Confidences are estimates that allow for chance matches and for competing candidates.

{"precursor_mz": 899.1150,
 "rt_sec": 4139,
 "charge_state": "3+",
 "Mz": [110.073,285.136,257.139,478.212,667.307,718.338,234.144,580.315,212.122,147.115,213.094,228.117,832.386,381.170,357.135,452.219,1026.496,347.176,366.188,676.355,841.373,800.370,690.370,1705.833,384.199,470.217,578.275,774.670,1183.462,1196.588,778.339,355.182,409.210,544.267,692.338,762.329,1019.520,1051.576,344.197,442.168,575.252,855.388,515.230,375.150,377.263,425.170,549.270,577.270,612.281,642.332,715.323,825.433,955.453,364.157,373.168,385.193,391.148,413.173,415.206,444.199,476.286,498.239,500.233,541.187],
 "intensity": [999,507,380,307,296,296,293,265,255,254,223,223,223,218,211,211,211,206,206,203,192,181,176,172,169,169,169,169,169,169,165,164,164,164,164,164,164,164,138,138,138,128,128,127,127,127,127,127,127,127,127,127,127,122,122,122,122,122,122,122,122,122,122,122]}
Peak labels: y1 = 147.115; y2 = 234.144; b2 = 285.136; b3 = 384.199; b6 = 667.307; b3-H2O = 366.188; b5-H2O = 578.275; a2 = 257.139; internal PEHNP = 575.252; internal PADGHV = 577.270; imm. H = 110.073
Peptide call: HFVDPAWPEHNPADGHVVTELISK (confidence 0.60)
Precursor neutral mass: 2694.323 Da

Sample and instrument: Sampled organism(s): Corynebacterium glutamicum ATCC 13032. The study examines how the soil bacterium Corynebacterium glutamicum adjusts its proteome to iron limitation during growth in glucose minimal medium. Wild-type cells were grown with regular (36 µM) or low (1 µM) iron in biological triplicates, with technical replicates, and harvested in late exponential phase. They were analysed by shotgun nanoLC-MS/MS and SWATH-MS quantification. Experimental condition: strain: ATCC 13032; genotype: wild type; material: cells; medium: glucose minimal medium; time: late exponential phase; treatment: regular iron; dose: 36 µM iron. Digested with trypsin. Acquisition instrument: TripleTOF 6600.